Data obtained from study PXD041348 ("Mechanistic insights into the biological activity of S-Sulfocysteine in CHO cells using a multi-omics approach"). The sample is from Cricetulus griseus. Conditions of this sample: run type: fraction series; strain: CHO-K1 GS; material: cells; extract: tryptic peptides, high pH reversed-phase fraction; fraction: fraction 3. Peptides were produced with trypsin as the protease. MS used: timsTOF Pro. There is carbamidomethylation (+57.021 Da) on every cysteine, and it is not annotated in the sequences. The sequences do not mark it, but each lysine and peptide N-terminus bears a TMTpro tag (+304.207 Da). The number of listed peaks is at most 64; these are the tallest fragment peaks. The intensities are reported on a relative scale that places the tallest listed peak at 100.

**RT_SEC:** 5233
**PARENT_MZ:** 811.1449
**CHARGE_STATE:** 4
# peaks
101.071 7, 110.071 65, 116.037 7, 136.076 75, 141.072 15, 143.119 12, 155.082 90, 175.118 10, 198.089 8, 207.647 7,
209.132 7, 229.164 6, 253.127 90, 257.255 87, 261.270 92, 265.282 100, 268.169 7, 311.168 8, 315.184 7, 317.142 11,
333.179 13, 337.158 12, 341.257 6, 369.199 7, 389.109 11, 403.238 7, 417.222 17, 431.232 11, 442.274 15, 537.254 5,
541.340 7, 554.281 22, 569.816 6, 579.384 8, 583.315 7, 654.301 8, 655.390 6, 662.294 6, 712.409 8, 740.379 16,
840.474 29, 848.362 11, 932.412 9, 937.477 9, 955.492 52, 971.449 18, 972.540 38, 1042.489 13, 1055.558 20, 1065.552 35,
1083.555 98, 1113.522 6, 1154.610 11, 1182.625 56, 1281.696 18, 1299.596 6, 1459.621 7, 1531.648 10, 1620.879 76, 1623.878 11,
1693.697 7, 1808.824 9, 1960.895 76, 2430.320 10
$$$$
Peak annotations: 101.071 imm(Q), 110.071 imm(H), 136.076 imm(Y), 155.082 internal PG, 175.118 y1, 268.169 internal PGL, 417.222 y4, 431.232 internal PGLY, 442.274 b1, 537.254 y5-NH3, 541.340 b2, 554.281 y5, 654.301 y19+++, 655.390 b3, 662.294 internal PGLYAC, 712.409 b4, 740.379 y7, 840.474 b5, 932.412 y18++, 937.477 b6-H2O, 955.492 b6, 971.449 y9, 1042.489 y10, 1055.558 a7, 1065.552 b7-H2O, 1083.555 b7, 1113.522 y11, 1182.625 b8, 1281.696 b9, 1299.596 y13, 1459.621 y14, 1693.697 y16, 1960.895 y19
Rank 1: HVNGQDQVVPGLYACGEAACASVHGANR
ID confidence: near certain
Mods: only the fixed ones
Mass error: +0.8 ppm
Matched intensity: 54%
Backbone bonds with an ion: 20 of 27
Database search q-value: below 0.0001
Precursor neutral mass: 3240.550 Da
Order not fixed by the main ion series: G11-L12, Y13-A14, G16-E17, C20-A21, S22-V23, G25-N27